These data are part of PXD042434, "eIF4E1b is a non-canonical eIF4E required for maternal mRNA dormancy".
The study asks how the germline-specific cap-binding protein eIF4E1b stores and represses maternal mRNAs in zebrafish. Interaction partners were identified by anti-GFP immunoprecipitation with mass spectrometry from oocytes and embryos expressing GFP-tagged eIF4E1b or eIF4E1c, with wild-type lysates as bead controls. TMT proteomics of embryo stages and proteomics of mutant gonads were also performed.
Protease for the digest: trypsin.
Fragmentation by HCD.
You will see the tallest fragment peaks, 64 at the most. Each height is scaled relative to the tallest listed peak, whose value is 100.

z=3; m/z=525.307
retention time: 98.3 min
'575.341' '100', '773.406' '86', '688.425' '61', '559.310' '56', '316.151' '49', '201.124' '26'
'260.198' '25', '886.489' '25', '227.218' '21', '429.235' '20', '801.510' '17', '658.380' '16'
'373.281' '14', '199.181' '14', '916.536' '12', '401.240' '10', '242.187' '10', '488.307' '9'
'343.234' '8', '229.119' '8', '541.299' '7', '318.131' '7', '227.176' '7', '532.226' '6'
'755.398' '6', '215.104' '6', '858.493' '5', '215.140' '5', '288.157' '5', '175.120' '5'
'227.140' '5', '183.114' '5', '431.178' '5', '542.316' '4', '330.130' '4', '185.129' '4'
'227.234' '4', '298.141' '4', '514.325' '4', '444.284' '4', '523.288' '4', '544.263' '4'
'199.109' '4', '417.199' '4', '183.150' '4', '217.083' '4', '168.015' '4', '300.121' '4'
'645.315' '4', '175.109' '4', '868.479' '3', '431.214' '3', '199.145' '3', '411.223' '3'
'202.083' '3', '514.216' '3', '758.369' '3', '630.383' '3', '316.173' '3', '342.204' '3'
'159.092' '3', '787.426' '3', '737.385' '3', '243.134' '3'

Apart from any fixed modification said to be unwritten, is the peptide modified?
No, nothing to report.

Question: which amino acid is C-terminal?
Lysine (K).

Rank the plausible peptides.
KLTTDVDLISDILK - confident

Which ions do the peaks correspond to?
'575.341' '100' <y5>, '773.406' '86' <b7>, '688.425' '61' <y6>, '559.310' '56' <b5>, '316.151' '49' <int(TDV)>, '201.124' '26' <int(IS)>
'260.198' '25' <y2>, '886.489' '25' <b8>, '227.218' '21' <unassigned>, '429.235' '20' <int(DLIS)>, '801.510' '17' <y7>, '658.380' '16' <b6>
'373.281' '14' <y3>, '199.181' '14' <int(LI-CO)>, '916.536' '12' <y8>, '401.240' '10' <unassigned>, '242.187' '10' <b2>, '488.307' '9' <y4>
'343.234' '8' <b3>, '229.119' '8' <int(DL)>, '541.299' '7' <b5-H2O>, '318.131' '7' <int(TTD)>, '227.176' '7' <int(LI)>, '532.226' '6' <unassigned>
'755.398' '6' <b7-H2O>, '215.104' '6' <int(DV)>, '858.493' '5' <a8>, '215.140' '5' <int(LT)>, '288.157' '5' <unassigned>, '175.120' '5' <unassigned>
'227.140' '5' <unassigned>, '183.114' '5' <int(IS-H2O)>, '431.178' '5' <int(TDVD)>, '542.316' '4' <unassigned>, '330.130' '4' <int(DVD)>, '185.129' '4' <unassigned>
'227.234' '4' <unassigned>, '298.141' '4' <int(TDV-H2O)>, '514.325' '4' <unassigned>, '444.284' '4' <b4>, '523.288' '4' <unassigned>, '544.263' '4' <unassigned>
'199.109' '4' <unassigned>, '417.199' '4' <int(TTDV)>, '183.150' '4' <unassigned>, '217.083' '4' <int(TD)>, '168.015' '4' <unassigned>, '300.121' '4' <int(TTD-H2O)>
'645.315' '4' <unassigned>, '175.109' '4' <unassigned>, '868.479' '3' <b8-H2O>, '431.214' '3' <int(LTTD)>, '199.145' '3' <unassigned>, '411.223' '3' <unassigned>
'202.083' '3' <unassigned>, '514.216' '3' <unassigned>, '758.369' '3' <unassigned>, '630.383' '3' <a6>, '316.173' '3' <unassigned>, '342.204' '3' <int(DLI)>
'159.092' '3' <unassigned>, '787.426' '3' <unassigned>, '737.385' '3' <unassigned>, '243.134' '3' <unassigned>

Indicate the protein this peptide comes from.
La-related protein 4B isoform X1 (larp4b, A0A8M9PU52), residues 1300 to 1313.